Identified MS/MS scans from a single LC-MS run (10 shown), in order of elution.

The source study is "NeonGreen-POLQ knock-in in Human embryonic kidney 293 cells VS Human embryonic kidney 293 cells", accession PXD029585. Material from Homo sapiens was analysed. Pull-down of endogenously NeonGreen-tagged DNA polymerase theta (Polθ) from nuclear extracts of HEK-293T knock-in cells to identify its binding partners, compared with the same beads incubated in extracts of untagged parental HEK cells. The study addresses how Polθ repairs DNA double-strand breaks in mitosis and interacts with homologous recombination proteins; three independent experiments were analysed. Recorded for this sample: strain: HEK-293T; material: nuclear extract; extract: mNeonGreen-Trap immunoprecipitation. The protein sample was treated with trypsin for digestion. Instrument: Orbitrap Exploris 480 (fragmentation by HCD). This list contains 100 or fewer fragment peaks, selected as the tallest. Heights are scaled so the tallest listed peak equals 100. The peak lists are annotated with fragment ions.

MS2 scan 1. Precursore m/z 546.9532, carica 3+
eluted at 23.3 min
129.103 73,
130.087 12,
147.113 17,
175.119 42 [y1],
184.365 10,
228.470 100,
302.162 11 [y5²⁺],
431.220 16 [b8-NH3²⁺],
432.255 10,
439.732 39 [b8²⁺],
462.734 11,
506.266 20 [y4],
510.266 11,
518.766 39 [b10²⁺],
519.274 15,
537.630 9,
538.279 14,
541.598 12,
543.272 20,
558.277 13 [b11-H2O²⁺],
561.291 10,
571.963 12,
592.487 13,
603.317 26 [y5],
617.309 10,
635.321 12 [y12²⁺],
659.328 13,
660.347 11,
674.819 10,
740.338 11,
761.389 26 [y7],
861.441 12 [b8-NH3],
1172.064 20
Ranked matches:
  GRRPPQADASPPYAR | 0.90
Modifications: none
Theoretical neutral mass: 1637.8386 Da
Species: Homo sapiens

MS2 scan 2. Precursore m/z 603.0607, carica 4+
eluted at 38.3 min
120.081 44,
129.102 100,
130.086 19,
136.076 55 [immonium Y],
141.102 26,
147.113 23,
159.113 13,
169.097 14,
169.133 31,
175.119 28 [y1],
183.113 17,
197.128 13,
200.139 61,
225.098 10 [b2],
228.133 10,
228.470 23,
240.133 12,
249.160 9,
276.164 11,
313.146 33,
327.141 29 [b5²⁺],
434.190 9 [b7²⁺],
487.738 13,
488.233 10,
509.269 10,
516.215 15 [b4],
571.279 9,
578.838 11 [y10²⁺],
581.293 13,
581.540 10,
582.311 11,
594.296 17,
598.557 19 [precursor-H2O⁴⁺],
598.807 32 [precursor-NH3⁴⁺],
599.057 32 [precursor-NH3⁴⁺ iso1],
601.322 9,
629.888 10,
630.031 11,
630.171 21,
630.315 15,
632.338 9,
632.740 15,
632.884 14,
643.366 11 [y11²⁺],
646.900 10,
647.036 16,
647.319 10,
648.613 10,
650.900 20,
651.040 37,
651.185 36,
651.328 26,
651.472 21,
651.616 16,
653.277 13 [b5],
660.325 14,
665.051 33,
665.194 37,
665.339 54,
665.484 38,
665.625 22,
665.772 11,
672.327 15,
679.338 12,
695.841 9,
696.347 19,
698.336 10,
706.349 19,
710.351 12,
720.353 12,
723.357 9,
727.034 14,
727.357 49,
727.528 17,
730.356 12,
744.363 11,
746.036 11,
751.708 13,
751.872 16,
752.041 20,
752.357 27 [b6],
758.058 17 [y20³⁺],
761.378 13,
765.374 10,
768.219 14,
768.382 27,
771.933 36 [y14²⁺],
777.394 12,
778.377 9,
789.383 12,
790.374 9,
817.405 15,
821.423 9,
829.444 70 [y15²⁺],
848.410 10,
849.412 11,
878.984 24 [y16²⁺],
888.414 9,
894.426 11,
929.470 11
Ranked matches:
  HSQYHVDGSLEKDRTLTPLGR | 0.90
Modifications: none
Theoretical neutral mass: 2408.2197 Da
Species: Homo sapiens

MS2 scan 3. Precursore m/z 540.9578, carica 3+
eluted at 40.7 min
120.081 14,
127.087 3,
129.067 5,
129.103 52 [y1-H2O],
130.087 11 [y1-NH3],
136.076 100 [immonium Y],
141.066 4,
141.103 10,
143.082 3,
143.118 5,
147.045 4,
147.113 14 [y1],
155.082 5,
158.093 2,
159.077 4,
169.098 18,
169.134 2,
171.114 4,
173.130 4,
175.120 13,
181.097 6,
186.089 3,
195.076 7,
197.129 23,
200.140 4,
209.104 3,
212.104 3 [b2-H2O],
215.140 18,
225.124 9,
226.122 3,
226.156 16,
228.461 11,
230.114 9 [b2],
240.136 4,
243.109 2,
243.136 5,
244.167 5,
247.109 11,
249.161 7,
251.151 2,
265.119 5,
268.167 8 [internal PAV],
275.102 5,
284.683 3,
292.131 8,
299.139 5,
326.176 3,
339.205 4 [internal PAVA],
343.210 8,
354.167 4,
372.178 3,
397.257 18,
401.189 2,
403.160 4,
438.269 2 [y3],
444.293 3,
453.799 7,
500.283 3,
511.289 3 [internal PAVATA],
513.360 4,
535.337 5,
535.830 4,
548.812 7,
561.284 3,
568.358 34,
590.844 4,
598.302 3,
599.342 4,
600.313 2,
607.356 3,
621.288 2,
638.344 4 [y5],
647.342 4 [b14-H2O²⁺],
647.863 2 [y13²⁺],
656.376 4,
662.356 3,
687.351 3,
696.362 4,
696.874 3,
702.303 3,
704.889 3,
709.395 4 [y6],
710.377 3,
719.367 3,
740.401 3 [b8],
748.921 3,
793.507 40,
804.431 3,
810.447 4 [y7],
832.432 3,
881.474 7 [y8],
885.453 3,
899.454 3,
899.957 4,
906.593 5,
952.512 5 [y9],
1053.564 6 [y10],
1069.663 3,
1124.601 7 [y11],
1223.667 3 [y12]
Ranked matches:
  TQPAVATAATAAEKYK | 0.99
Modifications: none
Theoretical neutral mass: 1619.8519 Da
Species: Homo sapiens

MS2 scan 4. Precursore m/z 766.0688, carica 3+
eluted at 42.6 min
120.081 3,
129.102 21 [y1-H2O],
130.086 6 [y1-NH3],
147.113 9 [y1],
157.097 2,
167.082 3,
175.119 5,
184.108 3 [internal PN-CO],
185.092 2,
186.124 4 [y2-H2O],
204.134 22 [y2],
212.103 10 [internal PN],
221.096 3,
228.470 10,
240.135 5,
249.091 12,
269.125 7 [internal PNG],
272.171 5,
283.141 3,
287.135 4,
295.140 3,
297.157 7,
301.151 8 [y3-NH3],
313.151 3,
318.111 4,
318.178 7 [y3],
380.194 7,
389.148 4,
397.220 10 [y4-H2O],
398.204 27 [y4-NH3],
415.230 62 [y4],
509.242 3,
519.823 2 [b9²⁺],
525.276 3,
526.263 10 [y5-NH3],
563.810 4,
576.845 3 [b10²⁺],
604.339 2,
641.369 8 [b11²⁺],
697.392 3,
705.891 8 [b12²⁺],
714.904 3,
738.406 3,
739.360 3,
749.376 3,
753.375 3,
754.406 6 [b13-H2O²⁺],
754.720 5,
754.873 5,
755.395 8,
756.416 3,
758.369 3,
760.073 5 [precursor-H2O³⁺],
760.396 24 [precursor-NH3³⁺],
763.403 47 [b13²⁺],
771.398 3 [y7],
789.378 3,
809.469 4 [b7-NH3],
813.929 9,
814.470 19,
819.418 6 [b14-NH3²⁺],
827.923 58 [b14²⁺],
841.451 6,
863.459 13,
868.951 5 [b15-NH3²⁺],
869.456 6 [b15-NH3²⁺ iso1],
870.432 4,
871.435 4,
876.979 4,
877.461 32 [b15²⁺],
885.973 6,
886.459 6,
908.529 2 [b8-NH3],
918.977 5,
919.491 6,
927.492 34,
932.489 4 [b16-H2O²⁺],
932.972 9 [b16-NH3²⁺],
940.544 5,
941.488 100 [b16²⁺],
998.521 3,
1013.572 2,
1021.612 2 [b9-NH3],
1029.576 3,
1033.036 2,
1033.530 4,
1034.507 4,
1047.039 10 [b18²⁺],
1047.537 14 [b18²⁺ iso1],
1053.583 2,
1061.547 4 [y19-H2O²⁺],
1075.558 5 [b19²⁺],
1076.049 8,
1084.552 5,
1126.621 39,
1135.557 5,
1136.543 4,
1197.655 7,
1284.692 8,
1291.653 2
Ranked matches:
  RLLGTREVLNEEDEVQPNGK | 0.99
Modifications: none
Theoretical neutral mass: 2295.1819 Da
Species: Homo sapiens
Probably co-isolated: M[Oxidation]TSAPSQPLQTISR (2+), giving 175.119 (y1), 249.091 (b2), 604.339 (y5), 1029.576 (y9), 1126.621 (y10), 1197.655 (y11), 1284.692 (y12)

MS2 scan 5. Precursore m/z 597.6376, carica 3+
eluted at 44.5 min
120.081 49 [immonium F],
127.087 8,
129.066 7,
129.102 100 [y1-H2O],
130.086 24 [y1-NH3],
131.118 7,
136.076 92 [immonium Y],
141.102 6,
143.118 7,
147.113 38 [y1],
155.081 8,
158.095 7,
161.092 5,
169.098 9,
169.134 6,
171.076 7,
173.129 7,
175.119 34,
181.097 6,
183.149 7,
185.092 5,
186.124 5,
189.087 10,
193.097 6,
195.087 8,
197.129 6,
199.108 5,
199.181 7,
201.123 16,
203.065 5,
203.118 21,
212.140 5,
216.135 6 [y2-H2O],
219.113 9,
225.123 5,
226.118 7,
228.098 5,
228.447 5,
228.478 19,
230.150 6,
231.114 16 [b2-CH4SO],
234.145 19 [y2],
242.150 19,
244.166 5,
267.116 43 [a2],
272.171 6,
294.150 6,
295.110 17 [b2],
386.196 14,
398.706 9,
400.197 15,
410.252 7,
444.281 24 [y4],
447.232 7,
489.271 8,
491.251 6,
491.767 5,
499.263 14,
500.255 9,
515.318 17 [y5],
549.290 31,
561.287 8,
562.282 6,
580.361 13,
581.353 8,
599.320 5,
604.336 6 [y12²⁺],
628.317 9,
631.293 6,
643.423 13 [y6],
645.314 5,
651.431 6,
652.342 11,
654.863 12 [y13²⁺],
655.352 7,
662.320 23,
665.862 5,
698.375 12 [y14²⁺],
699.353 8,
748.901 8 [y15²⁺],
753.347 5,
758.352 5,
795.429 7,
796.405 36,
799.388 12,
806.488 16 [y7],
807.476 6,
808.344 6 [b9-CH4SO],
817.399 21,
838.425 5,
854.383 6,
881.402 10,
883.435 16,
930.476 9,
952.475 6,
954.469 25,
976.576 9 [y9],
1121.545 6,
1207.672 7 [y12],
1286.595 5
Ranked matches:
  M[Oxidation]FTSTGSSGLYKAPLSK | 0.99
Modifications: oxidation on M1
Theoretical neutral mass: 1789.8920 Da
Species: Homo sapiens

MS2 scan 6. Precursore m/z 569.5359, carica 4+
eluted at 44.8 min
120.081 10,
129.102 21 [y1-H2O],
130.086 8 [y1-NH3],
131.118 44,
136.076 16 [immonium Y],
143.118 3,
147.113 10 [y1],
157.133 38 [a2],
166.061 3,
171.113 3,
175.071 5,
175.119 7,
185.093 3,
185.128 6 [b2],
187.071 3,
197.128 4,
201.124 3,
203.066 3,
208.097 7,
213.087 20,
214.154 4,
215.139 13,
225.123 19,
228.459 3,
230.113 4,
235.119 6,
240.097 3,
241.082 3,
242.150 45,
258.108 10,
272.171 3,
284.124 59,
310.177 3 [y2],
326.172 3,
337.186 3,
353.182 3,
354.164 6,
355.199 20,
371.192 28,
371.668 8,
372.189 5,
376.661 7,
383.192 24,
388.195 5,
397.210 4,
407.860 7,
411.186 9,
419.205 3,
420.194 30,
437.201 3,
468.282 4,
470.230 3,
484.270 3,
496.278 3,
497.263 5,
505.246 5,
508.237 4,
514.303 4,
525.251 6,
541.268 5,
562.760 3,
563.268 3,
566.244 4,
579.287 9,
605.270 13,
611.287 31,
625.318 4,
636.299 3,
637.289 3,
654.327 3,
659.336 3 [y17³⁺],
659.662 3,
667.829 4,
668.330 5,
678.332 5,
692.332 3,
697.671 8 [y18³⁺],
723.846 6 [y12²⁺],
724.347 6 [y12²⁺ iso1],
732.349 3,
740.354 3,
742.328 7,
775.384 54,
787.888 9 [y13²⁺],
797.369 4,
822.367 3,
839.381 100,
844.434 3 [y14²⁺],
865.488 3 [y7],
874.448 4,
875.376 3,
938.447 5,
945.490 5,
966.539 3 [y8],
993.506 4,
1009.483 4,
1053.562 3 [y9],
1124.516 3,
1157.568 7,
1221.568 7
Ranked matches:
  AIDSSNLKDDYSTAQRVTYK | 0.90
Modifications: none
Theoretical neutral mass: 2274.1128 Da
Species: Homo sapiens
Probably co-isolated: LQELPDAVPHGEM[Oxidation]PR (3+), giving 175.119 (y1), 242.150 (b2), 272.171 (y2), 371.192 (b3), 419.205 (y3), 605.270 (y5), 742.328 (y6), 839.381 (y7), 938.447 (y8), 1009.483 (y9), 1124.516 (y10), 1221.568 (y11)

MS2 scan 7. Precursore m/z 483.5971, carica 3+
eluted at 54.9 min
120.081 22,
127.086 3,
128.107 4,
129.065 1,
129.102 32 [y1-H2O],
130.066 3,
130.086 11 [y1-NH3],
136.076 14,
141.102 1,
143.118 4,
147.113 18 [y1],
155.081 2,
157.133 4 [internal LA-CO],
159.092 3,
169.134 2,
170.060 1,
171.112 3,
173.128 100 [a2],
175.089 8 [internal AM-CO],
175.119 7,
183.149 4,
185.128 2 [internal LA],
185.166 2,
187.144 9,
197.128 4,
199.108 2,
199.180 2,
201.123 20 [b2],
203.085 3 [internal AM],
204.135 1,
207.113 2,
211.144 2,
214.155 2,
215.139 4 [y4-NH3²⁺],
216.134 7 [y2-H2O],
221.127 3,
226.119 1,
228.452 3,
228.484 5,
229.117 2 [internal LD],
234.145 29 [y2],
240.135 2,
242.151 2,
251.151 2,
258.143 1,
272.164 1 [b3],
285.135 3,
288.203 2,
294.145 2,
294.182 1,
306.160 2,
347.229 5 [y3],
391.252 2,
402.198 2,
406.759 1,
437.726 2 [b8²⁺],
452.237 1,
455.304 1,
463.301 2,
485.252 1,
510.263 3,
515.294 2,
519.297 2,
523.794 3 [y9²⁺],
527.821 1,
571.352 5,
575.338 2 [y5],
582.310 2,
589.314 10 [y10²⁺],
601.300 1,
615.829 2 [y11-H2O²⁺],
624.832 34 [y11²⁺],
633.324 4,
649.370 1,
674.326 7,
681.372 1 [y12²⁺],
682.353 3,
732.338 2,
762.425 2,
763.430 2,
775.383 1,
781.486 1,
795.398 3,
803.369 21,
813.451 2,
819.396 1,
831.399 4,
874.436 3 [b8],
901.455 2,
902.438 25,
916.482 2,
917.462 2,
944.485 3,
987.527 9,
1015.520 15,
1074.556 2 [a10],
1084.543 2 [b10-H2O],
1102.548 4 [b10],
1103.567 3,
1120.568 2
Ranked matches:
  SLAMSRLDEVISK | 0.99
Modifications: none
Theoretical neutral mass: 1447.7705 Da
Species: Homo sapiens

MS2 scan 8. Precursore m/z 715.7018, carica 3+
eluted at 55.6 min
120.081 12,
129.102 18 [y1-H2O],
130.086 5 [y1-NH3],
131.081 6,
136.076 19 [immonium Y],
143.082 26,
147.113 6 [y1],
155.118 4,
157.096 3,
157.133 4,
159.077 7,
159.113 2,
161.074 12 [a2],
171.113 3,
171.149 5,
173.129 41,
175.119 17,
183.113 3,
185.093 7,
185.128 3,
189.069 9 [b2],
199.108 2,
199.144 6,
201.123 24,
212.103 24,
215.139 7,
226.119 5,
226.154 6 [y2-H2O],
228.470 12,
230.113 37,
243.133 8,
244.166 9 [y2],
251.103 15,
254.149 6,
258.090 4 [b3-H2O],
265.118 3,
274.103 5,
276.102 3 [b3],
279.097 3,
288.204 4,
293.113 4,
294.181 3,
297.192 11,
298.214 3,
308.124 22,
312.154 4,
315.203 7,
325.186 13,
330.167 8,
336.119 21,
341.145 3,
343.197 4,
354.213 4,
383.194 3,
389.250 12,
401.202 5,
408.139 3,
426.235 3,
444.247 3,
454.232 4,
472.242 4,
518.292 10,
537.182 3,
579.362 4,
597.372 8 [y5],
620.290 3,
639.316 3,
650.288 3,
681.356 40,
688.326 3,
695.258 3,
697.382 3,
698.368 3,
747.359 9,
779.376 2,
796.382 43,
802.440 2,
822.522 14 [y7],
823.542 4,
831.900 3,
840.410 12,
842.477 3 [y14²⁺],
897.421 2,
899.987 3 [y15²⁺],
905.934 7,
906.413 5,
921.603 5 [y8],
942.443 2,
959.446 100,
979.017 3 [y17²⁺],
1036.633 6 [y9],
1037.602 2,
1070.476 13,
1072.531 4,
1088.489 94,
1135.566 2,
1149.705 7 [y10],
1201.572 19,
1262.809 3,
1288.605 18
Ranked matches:
  GMSADYEEILDVPKPQKPK | 0.90
Modifications: none
Theoretical neutral mass: 2144.0824 Da
Species: Homo sapiens
Probably co-isolated: AASLEYDYETIR (2+), giving 143.082 (b2), 175.119 (y1), 230.113 (b3), 288.204 (y2), 343.197 (b4), 389.250 (y3), 472.242 (b5), 518.292 (y4), 681.356 (y5), 796.382 (y6), 959.446 (y7), 1088.489 (y8), 1201.572 (y9), 1288.605 (y10)

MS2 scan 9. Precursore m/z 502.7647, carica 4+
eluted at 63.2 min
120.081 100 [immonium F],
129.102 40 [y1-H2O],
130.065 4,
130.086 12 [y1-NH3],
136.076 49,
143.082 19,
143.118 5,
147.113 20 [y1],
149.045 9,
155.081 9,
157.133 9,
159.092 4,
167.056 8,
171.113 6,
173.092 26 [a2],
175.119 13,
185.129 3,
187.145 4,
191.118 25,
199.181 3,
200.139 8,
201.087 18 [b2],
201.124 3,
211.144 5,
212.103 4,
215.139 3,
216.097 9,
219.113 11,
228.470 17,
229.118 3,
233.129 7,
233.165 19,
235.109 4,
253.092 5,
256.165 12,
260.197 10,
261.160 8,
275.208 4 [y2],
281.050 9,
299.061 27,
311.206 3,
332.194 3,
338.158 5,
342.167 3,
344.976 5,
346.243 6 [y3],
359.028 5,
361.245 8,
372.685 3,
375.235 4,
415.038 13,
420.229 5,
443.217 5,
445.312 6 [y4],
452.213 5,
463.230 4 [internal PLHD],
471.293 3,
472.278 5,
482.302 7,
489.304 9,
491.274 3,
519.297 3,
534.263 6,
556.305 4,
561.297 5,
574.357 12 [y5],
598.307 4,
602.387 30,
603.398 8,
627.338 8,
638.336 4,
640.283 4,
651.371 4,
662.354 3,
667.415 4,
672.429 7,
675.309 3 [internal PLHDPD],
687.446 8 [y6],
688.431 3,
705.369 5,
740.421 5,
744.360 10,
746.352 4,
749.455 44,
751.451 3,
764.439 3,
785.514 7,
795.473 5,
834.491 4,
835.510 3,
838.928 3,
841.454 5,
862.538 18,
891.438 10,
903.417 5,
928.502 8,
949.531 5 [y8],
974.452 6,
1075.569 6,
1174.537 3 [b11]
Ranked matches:
  AEAPLHDPDLDFLEVAKK | 0.99
Modifications: none
Theoretical neutral mass: 2007.0313 Da
Species: Homo sapiens
Probably co-isolated: AALFLQTLK (2+), giving 143.082 (b2), 256.165 (b3), 260.197 (y2), 361.245 (y3), 489.304 (y4), 602.387 (y5), 749.455 (y6), 862.538 (y7)

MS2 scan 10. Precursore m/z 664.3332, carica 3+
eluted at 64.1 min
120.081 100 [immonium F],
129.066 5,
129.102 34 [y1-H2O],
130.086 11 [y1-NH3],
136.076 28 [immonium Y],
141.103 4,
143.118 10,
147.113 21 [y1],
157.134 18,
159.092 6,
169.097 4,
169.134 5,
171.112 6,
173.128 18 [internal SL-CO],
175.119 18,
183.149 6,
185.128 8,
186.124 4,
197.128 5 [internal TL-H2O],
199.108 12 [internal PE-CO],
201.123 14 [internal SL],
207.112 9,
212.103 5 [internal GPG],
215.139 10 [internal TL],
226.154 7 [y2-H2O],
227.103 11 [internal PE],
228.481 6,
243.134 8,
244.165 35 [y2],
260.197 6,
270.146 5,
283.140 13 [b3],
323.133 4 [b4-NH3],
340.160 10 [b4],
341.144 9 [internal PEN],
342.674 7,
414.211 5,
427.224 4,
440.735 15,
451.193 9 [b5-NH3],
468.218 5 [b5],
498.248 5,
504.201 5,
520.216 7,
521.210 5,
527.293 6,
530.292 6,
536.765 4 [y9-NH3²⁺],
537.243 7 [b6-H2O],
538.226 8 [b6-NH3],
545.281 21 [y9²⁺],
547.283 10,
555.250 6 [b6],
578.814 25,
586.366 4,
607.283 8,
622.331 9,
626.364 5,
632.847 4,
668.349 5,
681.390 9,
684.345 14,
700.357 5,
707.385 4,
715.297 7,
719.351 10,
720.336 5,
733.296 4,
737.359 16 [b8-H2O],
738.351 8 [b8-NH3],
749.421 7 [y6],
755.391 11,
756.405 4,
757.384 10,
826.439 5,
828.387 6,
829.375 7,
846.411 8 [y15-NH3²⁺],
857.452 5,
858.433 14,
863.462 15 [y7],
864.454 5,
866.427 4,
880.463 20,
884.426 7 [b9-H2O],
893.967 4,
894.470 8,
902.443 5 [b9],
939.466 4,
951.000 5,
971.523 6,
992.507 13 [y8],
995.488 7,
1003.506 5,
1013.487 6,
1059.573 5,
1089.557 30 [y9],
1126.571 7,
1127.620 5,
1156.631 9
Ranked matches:
  QGPGQSLSFPENYQTLPK | 0.99
Modifications: none
Theoretical neutral mass: 1989.9796 Da
Species: Homo sapiens